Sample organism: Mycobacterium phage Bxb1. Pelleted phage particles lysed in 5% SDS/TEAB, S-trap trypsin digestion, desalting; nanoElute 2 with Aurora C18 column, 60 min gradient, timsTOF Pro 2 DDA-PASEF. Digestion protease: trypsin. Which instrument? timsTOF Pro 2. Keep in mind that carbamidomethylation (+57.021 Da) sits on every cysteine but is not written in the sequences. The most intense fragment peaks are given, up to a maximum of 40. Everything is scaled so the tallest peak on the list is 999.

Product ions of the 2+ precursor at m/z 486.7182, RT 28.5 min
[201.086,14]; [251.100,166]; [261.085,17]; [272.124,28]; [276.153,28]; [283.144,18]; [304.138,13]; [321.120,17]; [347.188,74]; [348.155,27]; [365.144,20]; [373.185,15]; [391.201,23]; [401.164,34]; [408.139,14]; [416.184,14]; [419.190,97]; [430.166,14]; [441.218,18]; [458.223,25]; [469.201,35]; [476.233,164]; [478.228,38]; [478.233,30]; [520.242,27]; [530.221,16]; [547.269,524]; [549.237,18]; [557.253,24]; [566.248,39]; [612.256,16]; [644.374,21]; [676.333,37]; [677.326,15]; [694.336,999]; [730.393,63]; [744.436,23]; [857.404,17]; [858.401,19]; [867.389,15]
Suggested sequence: DYFAEAEK
Match probability: 99%
Alternatives: none
PTMs: none
Formula: C44H61N9O16
Precursor error: -1.8 ppm
Explained intensity: 80%
Bonds covered: 6 of 7
Protein: Major capsid protein (14, Q9B0A7)
Position in protein: 29-36
Organism: Mycobacterium phage
Measured neutral mass: 971.422 Da
Order not shown by the fragments: E7-K8
Explained peaks: int. AE (201.09) | a2 (251.10) | b2-H2O (261.09) | int. AEA (272.12) | y2 (276.15) | y3 (347.19) | int. FAE (348.16) | int. AEAE (401.16) | int. FAEA (419.19) | y4-H2O (458.22) | y4 (476.23) | y5 (547.27) | y6-H2O (676.33) | y6 (694.34) | y7 (857.40)